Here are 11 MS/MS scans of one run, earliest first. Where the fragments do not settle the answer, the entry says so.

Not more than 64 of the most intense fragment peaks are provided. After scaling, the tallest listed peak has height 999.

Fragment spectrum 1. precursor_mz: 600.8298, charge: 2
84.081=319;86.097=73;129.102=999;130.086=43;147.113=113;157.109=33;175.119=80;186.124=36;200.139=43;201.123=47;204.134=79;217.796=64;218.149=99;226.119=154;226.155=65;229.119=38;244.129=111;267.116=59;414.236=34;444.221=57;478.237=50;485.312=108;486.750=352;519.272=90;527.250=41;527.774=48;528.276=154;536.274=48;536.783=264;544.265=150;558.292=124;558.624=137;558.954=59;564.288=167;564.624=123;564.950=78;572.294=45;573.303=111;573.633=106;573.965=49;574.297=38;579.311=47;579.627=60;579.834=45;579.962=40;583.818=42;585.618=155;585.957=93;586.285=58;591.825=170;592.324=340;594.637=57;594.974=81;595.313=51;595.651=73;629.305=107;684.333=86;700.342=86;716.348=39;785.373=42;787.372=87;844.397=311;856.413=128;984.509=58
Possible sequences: no peptide assigned
Precursor neutral mass: 1199.645 Da

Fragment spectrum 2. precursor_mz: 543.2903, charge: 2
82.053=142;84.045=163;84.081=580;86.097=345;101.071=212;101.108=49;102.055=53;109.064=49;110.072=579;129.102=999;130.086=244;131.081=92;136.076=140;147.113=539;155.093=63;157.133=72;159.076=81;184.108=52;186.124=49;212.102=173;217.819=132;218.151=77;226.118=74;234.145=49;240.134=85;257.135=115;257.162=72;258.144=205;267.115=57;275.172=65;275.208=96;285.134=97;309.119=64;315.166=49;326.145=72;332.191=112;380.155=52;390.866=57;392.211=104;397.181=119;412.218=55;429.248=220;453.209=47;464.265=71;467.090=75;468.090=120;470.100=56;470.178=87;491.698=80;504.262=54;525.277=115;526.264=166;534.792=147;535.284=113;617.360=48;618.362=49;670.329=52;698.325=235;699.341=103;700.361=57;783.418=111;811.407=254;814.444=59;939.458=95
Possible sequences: {"YYRGSALQK": "toss-up"}
Precursor neutral mass: 1084.566 Da
Interpreted peaks: 129.10 -> y1-H2O, 84.08 -> immonium K-NH3, 147.11 -> y1, 86.10 -> immonium L/I, 811.41 -> b7, 130.09 -> y1-NH3, 698.33 -> b6, 101.07 -> immonium Q, 258.14 -> y2-NH3, 84.05 -> immonium Q-NH3, 136.08 -> immonium Y, 783.42 -> a7, 939.46 -> b8, 257.16 -> y2-H2O, 275.17 -> y2, 309.12 -> b2-H2O, 670.33 -> a6, 101.11 -> immonium K

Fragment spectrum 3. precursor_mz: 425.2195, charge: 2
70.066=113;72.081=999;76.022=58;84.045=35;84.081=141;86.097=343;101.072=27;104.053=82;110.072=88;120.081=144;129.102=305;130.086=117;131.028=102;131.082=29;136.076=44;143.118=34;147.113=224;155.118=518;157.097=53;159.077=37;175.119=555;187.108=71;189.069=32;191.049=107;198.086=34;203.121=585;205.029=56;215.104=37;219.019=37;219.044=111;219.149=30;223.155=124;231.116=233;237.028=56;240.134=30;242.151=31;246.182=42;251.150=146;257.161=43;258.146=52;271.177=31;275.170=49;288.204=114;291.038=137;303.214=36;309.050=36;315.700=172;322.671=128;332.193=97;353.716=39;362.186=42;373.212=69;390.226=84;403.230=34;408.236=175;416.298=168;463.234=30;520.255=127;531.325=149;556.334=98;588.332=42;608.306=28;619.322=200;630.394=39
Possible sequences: {"VMVECLR": "long shot"}
Precursor neutral mass: 848.424 Da
Interpreted peaks: 72.08 -> immonium V, 203.12 -> a2, 175.12 -> y1, 86.10 -> immonium L/I, 231.12 -> b2, 619.32 -> y5, 520.26 -> y4, 288.20 -> y2, 104.05 -> immonium M, 84.05 -> immonium E-H2O, 271.18 -> y2-NH3

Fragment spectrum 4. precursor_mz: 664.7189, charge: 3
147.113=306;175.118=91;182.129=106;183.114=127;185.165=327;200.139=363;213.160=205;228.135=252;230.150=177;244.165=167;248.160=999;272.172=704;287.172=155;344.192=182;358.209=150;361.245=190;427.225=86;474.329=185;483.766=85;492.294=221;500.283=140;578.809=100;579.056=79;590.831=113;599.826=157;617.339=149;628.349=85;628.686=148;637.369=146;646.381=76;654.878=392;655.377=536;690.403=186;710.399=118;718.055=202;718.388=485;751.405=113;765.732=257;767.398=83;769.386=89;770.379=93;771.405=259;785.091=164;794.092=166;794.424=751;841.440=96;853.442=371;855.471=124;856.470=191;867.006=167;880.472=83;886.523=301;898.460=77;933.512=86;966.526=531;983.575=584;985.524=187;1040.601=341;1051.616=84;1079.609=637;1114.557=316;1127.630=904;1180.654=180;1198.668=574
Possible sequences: none found
Precursor neutral mass: 1991.135 Da

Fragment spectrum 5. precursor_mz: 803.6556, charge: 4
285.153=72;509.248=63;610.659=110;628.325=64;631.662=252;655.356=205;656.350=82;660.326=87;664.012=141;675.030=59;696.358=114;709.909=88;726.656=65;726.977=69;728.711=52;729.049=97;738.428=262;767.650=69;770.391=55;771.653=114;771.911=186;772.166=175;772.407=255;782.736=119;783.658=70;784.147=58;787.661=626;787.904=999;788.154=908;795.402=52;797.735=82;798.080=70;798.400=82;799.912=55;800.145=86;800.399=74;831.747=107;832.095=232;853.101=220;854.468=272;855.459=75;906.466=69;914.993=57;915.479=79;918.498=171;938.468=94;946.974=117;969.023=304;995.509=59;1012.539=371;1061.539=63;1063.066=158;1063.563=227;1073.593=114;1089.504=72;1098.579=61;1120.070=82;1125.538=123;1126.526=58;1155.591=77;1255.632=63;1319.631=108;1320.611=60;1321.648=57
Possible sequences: {"VLM[+15.9949]GRVPDRGGRPNEIEPPPPEM[+15.9949]PPWQK": "toss-up"}
Precursor neutral mass: 3210.593 Da
Interpreted peaks: 787.66 -> precursor-CH4SO++++, 631.66 -> b17+++, 853.10 -> b23+++, 655.36 -> y5, 664.01 -> b18+++, 1125.54 -> y9, 946.97 -> b17++, 696.36 -> b19+++, 1319.63 -> y11, 729.05 -> b20+++ iso1, 938.47 -> b17-NH3++, 660.33 -> y11++, 1155.59 -> y20-H2O++, 628.33 -> y11-CH4SO++, 1061.54 -> y9-CH4SO, 995.51 -> b18++, 728.71 -> b20+++

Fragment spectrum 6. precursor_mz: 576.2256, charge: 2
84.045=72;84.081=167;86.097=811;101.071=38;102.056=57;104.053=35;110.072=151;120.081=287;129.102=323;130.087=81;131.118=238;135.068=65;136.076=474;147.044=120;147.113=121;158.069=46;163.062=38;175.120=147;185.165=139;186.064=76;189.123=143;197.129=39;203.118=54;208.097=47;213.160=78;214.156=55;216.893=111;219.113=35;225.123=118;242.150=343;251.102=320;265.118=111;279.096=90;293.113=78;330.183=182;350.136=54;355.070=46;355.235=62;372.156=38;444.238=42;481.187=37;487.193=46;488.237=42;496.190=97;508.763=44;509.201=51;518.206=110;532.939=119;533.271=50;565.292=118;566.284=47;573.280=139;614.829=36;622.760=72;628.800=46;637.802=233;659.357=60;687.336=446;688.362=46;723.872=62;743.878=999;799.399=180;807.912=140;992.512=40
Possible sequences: no peptide assigned
Precursor neutral mass: 1150.437 Da

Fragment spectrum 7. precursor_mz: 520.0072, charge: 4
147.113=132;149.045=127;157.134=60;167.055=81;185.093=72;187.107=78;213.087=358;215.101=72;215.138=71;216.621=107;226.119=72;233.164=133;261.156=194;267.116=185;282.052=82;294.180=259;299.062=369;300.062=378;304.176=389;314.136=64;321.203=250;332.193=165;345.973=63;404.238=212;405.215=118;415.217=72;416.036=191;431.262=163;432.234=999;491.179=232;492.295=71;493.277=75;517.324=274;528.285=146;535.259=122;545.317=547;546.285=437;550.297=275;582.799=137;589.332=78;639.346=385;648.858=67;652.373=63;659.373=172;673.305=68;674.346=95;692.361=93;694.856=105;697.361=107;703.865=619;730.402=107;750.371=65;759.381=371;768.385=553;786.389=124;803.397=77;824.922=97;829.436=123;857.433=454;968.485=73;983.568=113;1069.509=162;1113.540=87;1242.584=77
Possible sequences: not identified
Precursor neutral mass: 2076.000 Da

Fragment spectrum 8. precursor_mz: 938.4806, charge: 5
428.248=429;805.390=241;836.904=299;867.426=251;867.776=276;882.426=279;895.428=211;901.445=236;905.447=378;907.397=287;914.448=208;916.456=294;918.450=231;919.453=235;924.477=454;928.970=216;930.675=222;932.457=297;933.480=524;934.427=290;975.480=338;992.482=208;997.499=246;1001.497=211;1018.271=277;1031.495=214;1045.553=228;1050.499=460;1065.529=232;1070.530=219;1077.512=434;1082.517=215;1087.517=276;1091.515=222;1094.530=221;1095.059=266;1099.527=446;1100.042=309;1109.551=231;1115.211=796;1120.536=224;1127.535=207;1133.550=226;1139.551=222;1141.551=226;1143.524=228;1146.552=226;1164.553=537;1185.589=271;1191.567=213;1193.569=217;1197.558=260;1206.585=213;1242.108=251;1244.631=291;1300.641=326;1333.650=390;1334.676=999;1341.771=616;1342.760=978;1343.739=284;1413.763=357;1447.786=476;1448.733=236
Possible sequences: none found
Precursor neutral mass: 4687.367 Da

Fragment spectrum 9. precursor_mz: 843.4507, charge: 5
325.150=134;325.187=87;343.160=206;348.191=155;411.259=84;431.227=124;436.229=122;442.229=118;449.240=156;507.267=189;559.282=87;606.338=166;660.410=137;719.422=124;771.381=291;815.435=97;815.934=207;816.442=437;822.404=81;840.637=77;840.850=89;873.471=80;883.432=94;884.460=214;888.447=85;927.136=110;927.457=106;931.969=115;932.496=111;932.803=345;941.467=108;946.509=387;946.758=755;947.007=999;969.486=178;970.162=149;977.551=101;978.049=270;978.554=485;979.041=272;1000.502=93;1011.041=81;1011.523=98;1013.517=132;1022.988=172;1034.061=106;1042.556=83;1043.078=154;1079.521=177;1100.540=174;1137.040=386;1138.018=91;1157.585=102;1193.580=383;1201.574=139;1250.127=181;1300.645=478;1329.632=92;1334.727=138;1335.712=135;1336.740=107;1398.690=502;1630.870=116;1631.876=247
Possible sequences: no reliable match
Precursor neutral mass: 4212.217 Da

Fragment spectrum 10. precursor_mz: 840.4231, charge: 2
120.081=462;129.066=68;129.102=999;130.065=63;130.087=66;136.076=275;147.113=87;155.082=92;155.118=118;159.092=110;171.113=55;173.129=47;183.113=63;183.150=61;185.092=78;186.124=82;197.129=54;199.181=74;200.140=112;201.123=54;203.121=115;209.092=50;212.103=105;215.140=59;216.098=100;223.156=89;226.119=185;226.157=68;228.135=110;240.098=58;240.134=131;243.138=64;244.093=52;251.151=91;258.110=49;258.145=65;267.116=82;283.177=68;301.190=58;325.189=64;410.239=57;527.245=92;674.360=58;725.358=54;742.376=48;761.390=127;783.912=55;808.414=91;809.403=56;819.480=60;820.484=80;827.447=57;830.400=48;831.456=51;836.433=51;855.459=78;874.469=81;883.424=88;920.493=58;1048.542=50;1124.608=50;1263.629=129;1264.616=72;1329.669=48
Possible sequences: unidentified
Precursor neutral mass: 1678.832 Da

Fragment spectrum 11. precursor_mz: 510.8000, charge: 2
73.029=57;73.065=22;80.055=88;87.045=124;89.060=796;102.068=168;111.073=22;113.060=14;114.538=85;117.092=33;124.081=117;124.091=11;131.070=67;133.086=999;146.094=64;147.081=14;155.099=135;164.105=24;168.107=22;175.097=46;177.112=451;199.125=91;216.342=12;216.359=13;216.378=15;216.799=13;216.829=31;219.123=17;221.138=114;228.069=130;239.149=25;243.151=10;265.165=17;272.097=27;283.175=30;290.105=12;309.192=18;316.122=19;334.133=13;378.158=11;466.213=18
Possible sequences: no reliable match
Precursor neutral mass: 1019.585 Da

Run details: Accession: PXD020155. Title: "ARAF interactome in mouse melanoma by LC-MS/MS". The analysed material came from Mus musculus. The sample: strain: NRAS-mutated mouse melanoma cells; material: cultured melanoma cells; medium: HAM F-12 with 10% fetal bovine serum; extract: anti-ARAF immunoprecipitation, on-bead tryptic digest. The enzyme used for digestion was trypsin. Acquired on Q Exactive HF-X with HCD.